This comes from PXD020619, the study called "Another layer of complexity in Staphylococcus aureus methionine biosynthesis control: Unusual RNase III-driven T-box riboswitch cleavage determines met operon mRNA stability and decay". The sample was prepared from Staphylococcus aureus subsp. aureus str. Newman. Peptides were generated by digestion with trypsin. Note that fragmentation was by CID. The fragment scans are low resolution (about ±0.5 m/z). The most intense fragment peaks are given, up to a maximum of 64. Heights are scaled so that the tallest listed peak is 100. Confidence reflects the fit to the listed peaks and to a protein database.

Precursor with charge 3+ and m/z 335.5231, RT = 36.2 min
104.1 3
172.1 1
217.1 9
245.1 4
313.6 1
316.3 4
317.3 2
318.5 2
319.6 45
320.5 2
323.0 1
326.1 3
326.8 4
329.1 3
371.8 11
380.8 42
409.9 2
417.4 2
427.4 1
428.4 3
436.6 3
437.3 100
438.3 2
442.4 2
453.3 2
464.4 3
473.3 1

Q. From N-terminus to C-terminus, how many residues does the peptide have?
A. 8 residues long.

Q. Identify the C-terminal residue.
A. Lysine (K)

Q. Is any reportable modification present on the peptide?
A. No, nothing to report.

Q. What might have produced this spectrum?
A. MLETLNRK, 0.98

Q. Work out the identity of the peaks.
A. 437.3 (y7++); 380.8 (y6++); 371.8 (y6-H2O++); 217.1 (a2); 245.1 (b2); 316.3 (y5++); 417.4 (y3)